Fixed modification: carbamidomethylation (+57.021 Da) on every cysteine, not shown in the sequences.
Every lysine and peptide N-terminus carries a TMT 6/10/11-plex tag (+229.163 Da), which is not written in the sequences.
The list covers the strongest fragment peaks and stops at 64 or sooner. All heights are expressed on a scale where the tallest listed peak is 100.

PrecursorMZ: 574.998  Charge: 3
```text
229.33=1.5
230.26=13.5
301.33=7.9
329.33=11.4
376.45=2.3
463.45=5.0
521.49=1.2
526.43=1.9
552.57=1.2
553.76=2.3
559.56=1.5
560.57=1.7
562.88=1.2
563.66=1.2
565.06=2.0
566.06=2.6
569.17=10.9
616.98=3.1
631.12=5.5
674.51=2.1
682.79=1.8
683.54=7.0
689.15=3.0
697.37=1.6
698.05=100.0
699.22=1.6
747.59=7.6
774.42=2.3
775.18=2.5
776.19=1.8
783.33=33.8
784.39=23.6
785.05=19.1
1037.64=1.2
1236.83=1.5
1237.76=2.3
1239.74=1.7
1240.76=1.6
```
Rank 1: unassigned
Precursor neutral mass: 1721.972 Da

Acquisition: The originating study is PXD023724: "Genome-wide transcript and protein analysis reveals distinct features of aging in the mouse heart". Sample: Mus musculus. Cross-sectional aging study of hearts from genetically diverse Diversity Outbred mice at 6, 12 and 18 months of age, combining transcriptome and TMT proteome data to find age-related changes and genetic loci modulating them. Ten mice of mixed age and sex were labelled per TMT 10-plex batch, and each batch was fractionated. Sample details: strain: Diversity Outbred; material: heart; mixed in run: 10 mice of ages 6, 12 and 18 months, both sexes. Enzyme: trypsin. Instrument: Orbitrap Fusion, CID. Fragment m/z values are accurate only to about 0.5.